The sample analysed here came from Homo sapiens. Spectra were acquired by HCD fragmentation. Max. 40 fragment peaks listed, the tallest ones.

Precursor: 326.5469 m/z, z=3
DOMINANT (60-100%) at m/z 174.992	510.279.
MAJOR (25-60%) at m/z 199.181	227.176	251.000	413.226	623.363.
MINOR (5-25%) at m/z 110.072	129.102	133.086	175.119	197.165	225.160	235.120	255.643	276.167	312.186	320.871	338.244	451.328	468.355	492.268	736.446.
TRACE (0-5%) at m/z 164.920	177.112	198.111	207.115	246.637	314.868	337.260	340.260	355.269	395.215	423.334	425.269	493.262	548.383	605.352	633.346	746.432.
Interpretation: KLLIPHTR
Conf.: low, 50%
Also possible: KLLLPHTR (low, 50%)
Leucine and isoleucine cannot be told apart here.
Measured neutral mass: 976.619 Da
Ion assignments, assuming the first: {"110.072": "imm(H)", "175.119": "y1+", "198.111": "y3-H2O++", "199.181": "internal-LL-CO", "207.115": "y3++", "225.160": "b2-NH3+", "227.176": "internal-LL", "235.120": "internal-PH", "246.637": "y4-H2O++", "255.643": "y4++", "276.167": "y2+", "312.186": "y5++", "320.871": "parent-NH3+++", "337.260": "b3-H2O+", "338.244": "b3-NH3+", "340.260": "internal-LLI", "355.269": "b3+", "395.215": "y3-H2O+", "413.226": "y3+", "425.269": "y7++", "451.328": "b4-NH3+", "468.355": "b4+", "492.268": "y4-H2O+", "510.279": "y4+", "548.383": "b5-NH3+", "605.352": "y5-H2O+", "623.363": "y5+", "736.446": "y6+"}